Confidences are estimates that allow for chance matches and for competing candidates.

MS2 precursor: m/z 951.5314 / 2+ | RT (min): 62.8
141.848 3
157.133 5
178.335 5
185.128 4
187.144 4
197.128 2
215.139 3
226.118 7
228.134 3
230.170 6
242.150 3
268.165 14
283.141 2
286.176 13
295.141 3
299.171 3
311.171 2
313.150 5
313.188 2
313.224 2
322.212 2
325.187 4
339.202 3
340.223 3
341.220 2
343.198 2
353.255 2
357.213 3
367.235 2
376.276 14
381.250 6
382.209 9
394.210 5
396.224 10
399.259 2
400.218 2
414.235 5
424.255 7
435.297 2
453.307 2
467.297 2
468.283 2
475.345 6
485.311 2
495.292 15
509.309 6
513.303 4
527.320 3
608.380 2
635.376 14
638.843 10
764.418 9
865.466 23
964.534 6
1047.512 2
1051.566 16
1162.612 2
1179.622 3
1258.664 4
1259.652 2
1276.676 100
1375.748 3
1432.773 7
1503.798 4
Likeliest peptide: AITIAGVPQSVTEC[Carbamidomethyl]VK[TMT6plex]
P(correct): 99%
Close rivals: none
PTMs: carbamidomethylation on C14 and a TMT 6/10/11-plex tag on K16
Precursor error: -0.7 ppm
Bonds covered: 14 of 15
Protein: Poly(rC)-binding protein 1 (PCBP1, Q15365)
Residues: 145-160
Protein's organism: Homo sapiens
Residues whose order the peaks leave open: A1-I2
Fragment annotation:
157.133 a2
185.128 b2
187.144 int(IT-CO)
197.128 int(VP)
215.139 int(IT)
226.118 int(PQ)
228.134 int(AGV)
230.170 whole tag
242.150 int(IAG)
268.165 b3-H2O
286.176 b3
295.141 int(PQS-H2O)
313.150 int(PQS)
325.187 int(VPQ)
341.220 int(IAGV)
343.198 int(TIAG)
376.276 y1
381.250 b4-H2O
382.209 int(GVPQ)
399.259 b4
475.345 y2
509.309 b6-H2O
527.320 b6
608.380 b7-H2O
635.376 y3
638.843 y9^2
764.418 y4
865.466 y5
964.534 y6
1051.566 y7
1179.622 y8
1258.664 y9-H2O
1259.652 y9-NH3
1276.676 y9
1375.748 y10
1432.773 y11
1503.798 y12

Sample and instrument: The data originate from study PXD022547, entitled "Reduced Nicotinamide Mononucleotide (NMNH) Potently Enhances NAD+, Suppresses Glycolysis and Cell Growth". The material is from Homo sapiens. Protease used: trypsin. Which instrument and fragmentation? Orbitrap Fusion Lumos and HCD.